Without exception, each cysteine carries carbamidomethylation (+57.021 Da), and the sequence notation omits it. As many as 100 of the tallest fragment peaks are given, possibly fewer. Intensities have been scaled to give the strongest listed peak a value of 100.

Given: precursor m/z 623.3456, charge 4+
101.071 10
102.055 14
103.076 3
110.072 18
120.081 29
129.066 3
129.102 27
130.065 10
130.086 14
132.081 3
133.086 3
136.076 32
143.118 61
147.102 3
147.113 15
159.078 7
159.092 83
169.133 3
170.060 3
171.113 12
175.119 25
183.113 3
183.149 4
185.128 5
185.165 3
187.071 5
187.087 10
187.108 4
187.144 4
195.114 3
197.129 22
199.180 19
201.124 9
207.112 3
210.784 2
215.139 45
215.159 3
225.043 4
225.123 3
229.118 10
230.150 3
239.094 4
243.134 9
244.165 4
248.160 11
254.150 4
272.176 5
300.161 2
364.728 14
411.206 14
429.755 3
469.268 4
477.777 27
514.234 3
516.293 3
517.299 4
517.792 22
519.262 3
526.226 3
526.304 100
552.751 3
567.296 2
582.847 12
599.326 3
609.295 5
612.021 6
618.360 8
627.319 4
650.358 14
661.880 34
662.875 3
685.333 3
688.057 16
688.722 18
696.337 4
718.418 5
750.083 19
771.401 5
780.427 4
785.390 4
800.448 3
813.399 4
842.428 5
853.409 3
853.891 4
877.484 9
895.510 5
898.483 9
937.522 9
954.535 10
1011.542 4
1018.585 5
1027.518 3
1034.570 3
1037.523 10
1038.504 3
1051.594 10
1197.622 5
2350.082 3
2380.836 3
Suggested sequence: ELWLDRNQLSALPPELGNLRR (prob. 0.99)
Chemical formula: C110H180N34O32; Mass error: +1.2 ppm; Bond coverage: 12 of 20; Precursor neutral mass: 2489.353 Da
Ions assigned: {"y9++": 526.30, "immonium W": 159.09, "internal LG-CO": 143.12, "a2": 215.14, "y12++": 661.88, "y8++": 477.78, "y1": 175.12, "y9-NH3++": 517.79, "y19+++": 750.08, "y18+++": 688.06, "y17+++": 650.36, "y6++": 364.73, "b3-H2O": 411.21, "a1": 102.06, "y10++": 582.85, "internal LG": 171.11, "b8-H2O": 1037.52, "internal LD": 229.12, "y8": 954.54, "y9": 1051.59, "immonium Q": 101.07, "b2": 243.13, "internal LS": 201.12, "y8-NH3": 937.52, "y11++": 618.36, "internal SA": 159.08, "y16+++": 612.02, "y13++": 718.42, "internal AL": 185.13, "y9-H2O++": 517.30, "y8-NH3++": 469.27, "b8-NH3": 1038.50, "y18++++": 516.29, "y9-NH3": 1034.57, "b8-H2O++": 519.26, "internal DRNQ": 514.23, "internal LS-H2O": 183.11, "b2-H2O": 225.12, "internal PP": 195.11}

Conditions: The sample was prepared from Homo sapiens. Sample conditions: strain: ZR-75-1; material: cultured breast cancer cells; health: breast carcinoma cell line; method: label-free LC-MS/MS, Q Exactive. Digestion of the proteins employed trypsin. Fragmented by HCD.